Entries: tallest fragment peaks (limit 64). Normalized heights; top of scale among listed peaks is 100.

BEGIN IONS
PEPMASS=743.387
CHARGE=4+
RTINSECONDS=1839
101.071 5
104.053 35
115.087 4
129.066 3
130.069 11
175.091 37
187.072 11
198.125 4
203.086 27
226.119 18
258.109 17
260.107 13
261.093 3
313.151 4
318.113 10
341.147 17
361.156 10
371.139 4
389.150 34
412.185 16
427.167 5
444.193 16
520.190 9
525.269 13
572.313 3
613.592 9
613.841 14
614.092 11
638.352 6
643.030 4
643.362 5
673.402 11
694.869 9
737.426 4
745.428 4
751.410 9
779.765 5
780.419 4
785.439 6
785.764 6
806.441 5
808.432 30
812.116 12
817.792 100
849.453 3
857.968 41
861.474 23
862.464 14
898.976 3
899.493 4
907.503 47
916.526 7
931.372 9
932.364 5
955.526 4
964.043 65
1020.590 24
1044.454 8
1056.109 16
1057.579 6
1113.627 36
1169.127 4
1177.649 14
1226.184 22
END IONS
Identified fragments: 673.402 y6 | 916.526 y8 +KD | 694.869 y13^2+ | 751.410 y14^2+ +L | 808.432 y15^2+ +N | 857.968 y16^2+ +V | 572.313 y16^3+ | 907.503 y17^2+ +V | 964.043 y18^2+ +I | 643.030 y18^3+ | 1020.590 y19^2+ +I | 1056.109 y20^2+ +A | 1113.627 y21^2+ +D | 1177.649 y22^2+ +Q | 785.439 y22^3+ | 1226.184 y23^2+ +P | 817.792 y23^3+ | 861.474 y24^3+ +M | 203.086 b2 +MA | 260.107 b3 +G | 389.150 b4 +E | 520.190 b5 +M | 931.372 b9 | 1044.454 b10 +I | 899.493 y8-NH3 | 613.841 y11-H2O^2+ | 849.453 y16-NH3^2+ | 955.526 y18-NH3^2+ | 1169.127 y22-NH3^2+ | 371.139 b4-H2O | 175.091 a2 | 361.156 a4 | 129.066 internal-AG | 187.072 internal-GE | 198.125 internal-PQ-CO | 226.119 internal-PQ | 258.109 internal-AGE | 261.093 internal-EM | 318.113 internal-GEM | 341.147 internal-PQD | 412.185 internal-PQDA | 525.269 internal-PQDAI | 638.352 internal-PQDAII | 101.071 immonium Q | 104.053 immonium M | 643.362 y18^3+ iso1
Sequence: MAGEMPQDAIIVVNLSGRGDKDVQTVAR
Assignment confidence: secure, 99%
Next best: none
Formula: C124H212N38O42S2
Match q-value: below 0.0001

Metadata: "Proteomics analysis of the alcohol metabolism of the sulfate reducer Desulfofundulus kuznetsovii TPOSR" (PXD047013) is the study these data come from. The sample was prepared from Desulfofundulus sp. TPOSR. Sample conditions: strain: TPOSR (DSM 110707); genome: GCF_011393055.1; material: cells; treatment: lactate (20 mM) as electron donor; time: mid-exponential phase. Peptides were produced with trypsin as the protease. Data were collected with HCD fragmentation on Orbitrap Exploris 480.